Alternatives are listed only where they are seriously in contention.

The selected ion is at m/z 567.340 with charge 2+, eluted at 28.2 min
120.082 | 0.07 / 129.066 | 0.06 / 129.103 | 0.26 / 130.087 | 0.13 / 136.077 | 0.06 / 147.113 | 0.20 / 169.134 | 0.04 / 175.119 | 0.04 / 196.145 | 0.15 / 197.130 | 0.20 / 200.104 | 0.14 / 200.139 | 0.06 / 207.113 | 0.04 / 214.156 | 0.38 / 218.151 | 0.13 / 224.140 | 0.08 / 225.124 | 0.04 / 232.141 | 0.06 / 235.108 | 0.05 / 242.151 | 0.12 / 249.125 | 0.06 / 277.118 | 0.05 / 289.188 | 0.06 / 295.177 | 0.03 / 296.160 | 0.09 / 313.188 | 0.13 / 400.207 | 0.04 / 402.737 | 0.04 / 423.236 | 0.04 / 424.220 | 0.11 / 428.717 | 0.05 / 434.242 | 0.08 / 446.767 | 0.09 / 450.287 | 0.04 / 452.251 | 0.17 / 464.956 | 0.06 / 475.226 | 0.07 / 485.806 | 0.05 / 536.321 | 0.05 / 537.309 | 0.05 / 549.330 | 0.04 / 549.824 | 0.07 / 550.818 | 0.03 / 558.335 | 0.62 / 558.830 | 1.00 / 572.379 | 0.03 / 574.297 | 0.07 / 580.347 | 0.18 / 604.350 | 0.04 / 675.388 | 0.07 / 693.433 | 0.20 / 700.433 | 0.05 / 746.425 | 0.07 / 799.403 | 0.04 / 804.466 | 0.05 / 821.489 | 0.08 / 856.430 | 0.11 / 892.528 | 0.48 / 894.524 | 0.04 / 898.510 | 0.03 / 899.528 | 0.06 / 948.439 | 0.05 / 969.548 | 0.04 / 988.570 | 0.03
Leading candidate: QIAQIKYAAK
Probability correct: 0.99
Theoretical neutral mass: 1132.6604 Da
Share of listed intensity explained: 75%
Protein: Antizyme inhibitor 2 (AZIN2, Q96A70)
Residues: 117-126
Taxon: Homo sapiens
Residues the ladder does not order: Q1-I2
Peak identities: y(1) = 147.11, y(2) = 218.15, y(3) = 289.19, y(4) = 452.25, y(5) = 580.35, y(6) = 693.43, y(7) = 821.49, y(8) = 892.53, y(8)++ = 446.77, b(2) = 242.15, b(3) = 313.19, y(1)-H2O = 129.10, y(1)-NH3 = 130.09, y(2)-H2O = 200.14, y(4)-H2O = 434.24, y(7)-NH3 = 804.47, y(7)-NH3++ = 402.74, b(2)-H2O = 224.14, b(2)-NH3 = 225.12, b(3)-H2O = 295.18, b(3)-NH3 = 296.16, b(4)-H2O = 423.24, b(4)-NH3 = 424.22, b(5)-H2O = 536.32, b(5)-NH3 = 537.31, b(8)-H2O = 898.51, b(9)-H2O = 969.55, a(2) = 214.16, prec-H2O++ = 558.34, prec-NH3++ = 558.83, AQ internal = 200.10, YA-CO internal = 207.11, YA internal = 235.11, imm(Y) = 136.08

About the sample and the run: Species of origin: Homo sapiens. Protein cleavage by trypsin. Method used for fragmentation: HCD.